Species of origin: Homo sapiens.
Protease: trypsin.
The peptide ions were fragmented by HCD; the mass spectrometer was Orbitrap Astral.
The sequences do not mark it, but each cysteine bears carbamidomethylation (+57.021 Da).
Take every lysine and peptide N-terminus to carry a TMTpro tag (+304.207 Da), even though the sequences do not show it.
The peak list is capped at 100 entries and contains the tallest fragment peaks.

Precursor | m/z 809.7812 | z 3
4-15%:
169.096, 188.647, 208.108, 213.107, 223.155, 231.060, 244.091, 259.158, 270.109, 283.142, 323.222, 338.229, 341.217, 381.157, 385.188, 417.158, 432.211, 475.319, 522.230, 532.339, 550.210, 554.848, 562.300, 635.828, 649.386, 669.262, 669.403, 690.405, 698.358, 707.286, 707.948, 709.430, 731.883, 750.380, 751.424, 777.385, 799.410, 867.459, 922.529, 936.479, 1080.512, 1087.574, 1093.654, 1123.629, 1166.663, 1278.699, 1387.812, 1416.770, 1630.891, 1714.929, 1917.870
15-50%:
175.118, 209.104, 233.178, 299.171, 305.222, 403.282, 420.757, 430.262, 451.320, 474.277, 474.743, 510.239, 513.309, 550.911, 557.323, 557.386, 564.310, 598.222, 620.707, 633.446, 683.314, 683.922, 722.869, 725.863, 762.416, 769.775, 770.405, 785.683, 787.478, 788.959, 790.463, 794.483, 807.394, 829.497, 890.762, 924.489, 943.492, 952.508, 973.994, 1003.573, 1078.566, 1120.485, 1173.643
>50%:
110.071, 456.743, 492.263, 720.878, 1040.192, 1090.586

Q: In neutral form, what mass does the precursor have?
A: Multiplying (m/z − 1.00728) by 3 gives a neutral mass of 2426.322 Da.

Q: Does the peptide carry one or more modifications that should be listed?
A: No, there is none to report.

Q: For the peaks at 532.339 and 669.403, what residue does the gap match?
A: A difference of 137.064 is observed; it matches histidine (H), residue mass 137.059.

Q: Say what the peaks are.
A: 175.118 (y1 +R), 690.405 (y6), 1003.573 (y9 +DVV), 1090.586 (y10 +S), 1630.891 (y15), 532.339 (b2 +VQ), 669.403 (b3 +H), 456.743 (b5++ +QD), 492.263 (b6++ +A), 770.405 (b11++), 110.071 (imm H)

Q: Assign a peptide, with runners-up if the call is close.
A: VQHQDALQISDVVMASLLR
Assignment confidence: 99%